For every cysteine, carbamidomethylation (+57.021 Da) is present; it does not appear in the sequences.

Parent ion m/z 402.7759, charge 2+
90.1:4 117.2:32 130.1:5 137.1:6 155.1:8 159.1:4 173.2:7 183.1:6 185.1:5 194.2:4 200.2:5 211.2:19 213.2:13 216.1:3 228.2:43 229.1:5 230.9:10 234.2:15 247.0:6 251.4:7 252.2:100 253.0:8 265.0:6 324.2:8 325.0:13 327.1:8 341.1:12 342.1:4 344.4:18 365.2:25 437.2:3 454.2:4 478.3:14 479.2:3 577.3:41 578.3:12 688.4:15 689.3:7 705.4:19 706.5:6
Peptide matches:
1) VQVILPK(+8.01)	99%
Modifications: a heavy SILAC label on K7
Mass error: +1.5 ppm
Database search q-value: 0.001
Measured neutral mass: 803.537 Da
Order not shown by the fragments: none
Annotated peaks: 137.1 is y1-H2O+, 155.1 is y1+, 200.2 is a2+, 211.2 is b2-NH3+, 228.2 is b2+, 234.2 is y2-H2O+, 252.2 is y2+, 327.1 is b3+, 365.2 is y3+, 478.3 is y4+, 479.2 is y4+ 13C, 577.3 is y5+, 578.3 is y5+ 13C, 688.4 is y6-NH3+, 689.3 is y6-NH3+ 13C, 705.4 is y6+, 706.5 is y6+ 13C

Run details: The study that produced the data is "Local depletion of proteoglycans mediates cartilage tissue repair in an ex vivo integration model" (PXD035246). This one is from Sus scrofa domesticus. Porcine articular cartilage explants were injured (cut) or left uninjured and cultured to study how damaged cartilage surfaces integrate. Newly synthesized proteins were labelled by pulsed SILAC (heavy arginine and lysine for 7 days after a light pre-culture) and the integration tissue was analysed by proteomics. Recorded for this sample: material: articular cartilage explant; medium: SILAC DMEM with 10% dialyzed FBS, heavy arginine and lysine. The protein sample was treated with trypsin for digestion. Mass spectrometer: Orbitrap Fusion Lumos. Fragmentation method: HCD. MS2 resolution: low (0.5 m/z tolerance).